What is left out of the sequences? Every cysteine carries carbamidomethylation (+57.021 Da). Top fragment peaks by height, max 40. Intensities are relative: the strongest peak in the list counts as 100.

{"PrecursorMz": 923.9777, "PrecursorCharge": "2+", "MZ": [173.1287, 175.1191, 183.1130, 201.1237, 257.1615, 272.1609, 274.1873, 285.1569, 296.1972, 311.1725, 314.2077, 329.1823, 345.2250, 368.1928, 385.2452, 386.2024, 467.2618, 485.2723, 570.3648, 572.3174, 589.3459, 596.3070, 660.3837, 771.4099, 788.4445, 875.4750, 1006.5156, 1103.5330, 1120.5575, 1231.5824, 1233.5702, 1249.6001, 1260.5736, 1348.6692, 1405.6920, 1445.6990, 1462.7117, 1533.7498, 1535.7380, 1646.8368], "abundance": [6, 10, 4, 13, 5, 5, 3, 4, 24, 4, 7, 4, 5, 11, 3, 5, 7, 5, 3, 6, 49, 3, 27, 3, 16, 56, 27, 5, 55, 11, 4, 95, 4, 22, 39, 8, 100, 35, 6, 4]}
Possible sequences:
* ISLAGGVENMSQAPFAVR: 99%
Modifications: none | Theoretical neutral mass: 1845.9407 Da | Mass error: +0.1 ppm | Explained intensity: 93% | Bonds covered: 15 of 17 | Source protein: 3-ketoacyl-CoA thiolase, mitochondrial (LOC113502224, A0A7E5WFP5) | Protein positions: 115-132 | Neutral mass: 1845.941 Da | Order not fixed by the main ion series: I1-S2, P14-F15
Peak assignments: 173.1287 is a2+; 175.1191 is y1+; 183.1130 is b2-H2O+; 201.1237 is b2+; 257.1615 is y2-NH3+; 272.1609 is internal-SLA; 274.1873 is y2+; 285.1569 is internal-AGGV; 296.1972 is b3-H2O+; 314.2077 is b3+; 329.1823 is internal-SLAG; 345.2250 is y3+; 385.2452 is b4+; 572.3174 is y5-NH3+; 589.3459 is y5+; 660.3837 is y6+; 771.4099 is y7-NH3+; 788.4445 is y7+; 875.4750 is y8+; 1006.5156 is y9+; 1103.5330 is y10-NH3+; 1120.5575 is y10+; 1231.5824 is y11-H2O+; 1249.6001 is y11+; 1348.6692 is y12+; 1405.6920 is y13+; 1445.6990 is y14-NH3+; 1462.7117 is y14+; 1533.7498 is y15+; 1646.8368 is y16+

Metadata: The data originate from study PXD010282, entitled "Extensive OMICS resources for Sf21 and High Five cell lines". Organisms in this study: Spodoptera frugiperda and Trichoplusia ni. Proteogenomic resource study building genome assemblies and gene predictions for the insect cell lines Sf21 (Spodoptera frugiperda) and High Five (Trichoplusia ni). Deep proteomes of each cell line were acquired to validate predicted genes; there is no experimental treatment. Sample details: strain: High Five; material: cells; extract: tryptic peptides, high pH reversed-phase prefractionated; method: MaxQuant Andromeda peak list, HCD FTMS. Cleaved with trypsin. Fragment peaks have been charge-reduced to 1+ wherever their charge could be determined.